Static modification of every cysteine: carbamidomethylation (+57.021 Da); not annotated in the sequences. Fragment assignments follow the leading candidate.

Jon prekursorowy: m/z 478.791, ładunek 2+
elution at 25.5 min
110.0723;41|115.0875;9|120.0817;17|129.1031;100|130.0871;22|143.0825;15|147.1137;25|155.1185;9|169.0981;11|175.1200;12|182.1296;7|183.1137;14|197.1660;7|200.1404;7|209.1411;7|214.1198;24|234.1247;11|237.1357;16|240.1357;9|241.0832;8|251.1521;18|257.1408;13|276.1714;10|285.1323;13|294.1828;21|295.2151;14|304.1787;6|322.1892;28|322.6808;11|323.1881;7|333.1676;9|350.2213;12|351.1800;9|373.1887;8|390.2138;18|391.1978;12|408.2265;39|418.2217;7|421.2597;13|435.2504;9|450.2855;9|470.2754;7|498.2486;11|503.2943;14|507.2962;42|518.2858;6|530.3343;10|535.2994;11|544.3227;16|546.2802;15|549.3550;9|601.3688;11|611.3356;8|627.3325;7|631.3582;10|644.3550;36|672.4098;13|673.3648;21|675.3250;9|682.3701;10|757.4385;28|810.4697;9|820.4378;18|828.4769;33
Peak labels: {"y1-18": 129.1031, "y4": 507.2962, "imm. H": 110.0723, "y3": 408.2265, "y5": 644.3550, "y7": 828.4769, "internal ALH": 322.1892, "y6": 757.4385, "y1": 147.1137, "internal VN": 214.1198, "y1-17": 130.0871, "y2": 294.1828, "internal LH": 251.1521, "y3-18": 390.2138, "imm. F": 120.0817, "internal HV": 237.1357, "b2-17": 183.1137, "b3-18": 295.2151, "internal ALHV": 421.2597, "y3-17": 391.1978, "internal LHV": 350.2213, "y5^2+": 322.6808, "internal HVNF": 498.2486, "y2-18": 276.1714, "b7": 810.4697, "b4": 450.2855, "internal HVN": 351.1800, "b5": 549.3550, "b2": 200.1404, "p-17^2+": 470.2754, "internal HV-28": 209.1411, "b2-18": 182.1296, "y5-17": 627.3325}
Peptide: KALHVNFK, very strong, 99%
Chemical formula: C45H73N13O10 | Calculated mass: 955.5603 Da | Explained intensity: 67% | Cleavages seen: 7 of 7 | Protein match: Growth/differentiation factor 5 (GDF5, P43026) | Protein's organism: Homo sapiens | Observed mass: 955.567 Da | Stretches of unproven order: none

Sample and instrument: Species of origin: Homo sapiens. Cleavage enzyme: trypsin. Fragmentation = HCD.